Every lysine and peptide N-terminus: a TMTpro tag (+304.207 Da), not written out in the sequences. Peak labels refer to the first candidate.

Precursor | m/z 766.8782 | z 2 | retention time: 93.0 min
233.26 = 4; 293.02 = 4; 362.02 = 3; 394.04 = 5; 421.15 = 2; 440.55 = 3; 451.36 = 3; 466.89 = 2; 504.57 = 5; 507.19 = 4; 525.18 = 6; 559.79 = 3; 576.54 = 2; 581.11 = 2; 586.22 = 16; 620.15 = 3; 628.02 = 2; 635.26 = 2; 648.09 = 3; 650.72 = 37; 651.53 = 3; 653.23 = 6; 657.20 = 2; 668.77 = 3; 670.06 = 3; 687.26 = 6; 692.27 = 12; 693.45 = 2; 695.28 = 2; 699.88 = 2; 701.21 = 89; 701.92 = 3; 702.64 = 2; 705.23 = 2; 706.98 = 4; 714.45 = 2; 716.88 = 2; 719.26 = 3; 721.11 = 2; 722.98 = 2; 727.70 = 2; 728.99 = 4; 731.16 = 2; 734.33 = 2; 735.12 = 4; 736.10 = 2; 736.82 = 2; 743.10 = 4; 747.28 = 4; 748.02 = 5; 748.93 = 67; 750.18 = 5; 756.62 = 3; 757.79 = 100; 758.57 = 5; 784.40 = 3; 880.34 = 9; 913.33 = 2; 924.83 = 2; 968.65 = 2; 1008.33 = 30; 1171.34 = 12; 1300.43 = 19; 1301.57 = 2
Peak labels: 233.26 [y2], 362.02 [y3], 525.18 [y4], 653.23 [y5], 784.40 [y6], 913.33 [y7], 620.15 [b3], 880.34 [b5], 1008.33 [b6], 1171.34 [b7], 1300.43 [b8], 635.26 [y5-18], 757.79 [prec-18^2+], 1301.57 [b8 13C]
Interpretation: SDLEMQYETL (prob. 0.99)
Mods: only the fixed ones
Precursor mass error: +1.2 ppm
Matched intensity: 37%
Bond coverage: 6 of 9
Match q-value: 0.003
Source protein: Keratin, type I cytoskeletal 9 (KRT9, P35527)
Position in protein: 272-281
Species: Homo sapiens
Peptide ends: one end was not made by the enzyme

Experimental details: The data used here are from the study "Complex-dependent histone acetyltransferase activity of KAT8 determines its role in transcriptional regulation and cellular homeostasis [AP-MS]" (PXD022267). The sample derives from Homo sapiens. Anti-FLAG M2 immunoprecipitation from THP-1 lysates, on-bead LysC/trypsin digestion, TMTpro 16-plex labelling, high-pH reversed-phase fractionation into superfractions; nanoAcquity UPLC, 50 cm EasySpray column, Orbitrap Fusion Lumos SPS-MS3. Digestion enzyme: trypsin. The instrument in this experiment was Orbitrap Fusion Lumos; ions were fragmented by CID. Fragments were measured at unit resolution, so match them within 0.5 m/z.